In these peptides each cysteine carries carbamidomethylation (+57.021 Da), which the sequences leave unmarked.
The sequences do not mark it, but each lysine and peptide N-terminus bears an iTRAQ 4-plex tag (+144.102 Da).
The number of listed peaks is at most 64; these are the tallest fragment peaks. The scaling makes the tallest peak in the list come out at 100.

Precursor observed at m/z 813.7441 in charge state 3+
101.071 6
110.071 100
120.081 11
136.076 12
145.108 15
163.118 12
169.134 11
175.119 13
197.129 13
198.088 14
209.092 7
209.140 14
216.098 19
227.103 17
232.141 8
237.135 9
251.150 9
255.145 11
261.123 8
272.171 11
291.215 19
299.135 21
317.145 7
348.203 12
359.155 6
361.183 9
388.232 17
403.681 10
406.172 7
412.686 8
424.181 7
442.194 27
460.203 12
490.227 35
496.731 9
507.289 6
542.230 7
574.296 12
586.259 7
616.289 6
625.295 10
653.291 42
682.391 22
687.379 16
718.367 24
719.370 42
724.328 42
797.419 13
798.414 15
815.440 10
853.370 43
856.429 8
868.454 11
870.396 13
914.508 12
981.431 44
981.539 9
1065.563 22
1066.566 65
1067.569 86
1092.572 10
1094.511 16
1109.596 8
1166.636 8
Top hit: SEEYAEQLHVQLADKDLY
Chance of being right: 0.99
PTMs: only the fixed ones
Elemental formula: C103[13C]6H167N25[15N]2O36
Calculated mass: 2438.2209 Da
Error: -4.3 ppm
Bond coverage: 14 of 17
Source protein: Outer dense fiber protein 2 (Odf2, A3KGV1)
Position in protein: 416-433
Species: Mus musculus
Labelled peaks: y4 = 682.391, y5 = 797.419, y6 = 868.454, y7 = 981.539, y8 = 1109.596, b1 = 232.141, b2 = 361.183, b3 = 490.227, b4 = 653.291, b5 = 724.328, b6 = 853.370, b7 = 981.431, b8 = 1094.511, b9²⁺ = 616.289, y8-NH3 = 1092.572, a4 = 625.295, internal-ADKD = 574.296, imm(Q) = 101.071, imm(H) = 110.071, imm(Y) = 136.076, intact tag = 145.108

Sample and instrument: Origin (species): Mus musculus. Conditions of this sample: material: sperm; itraq mix: Cmtm4 knockout and wild type. Digestion was done with trypsin. Spectrometer: Q Exactive.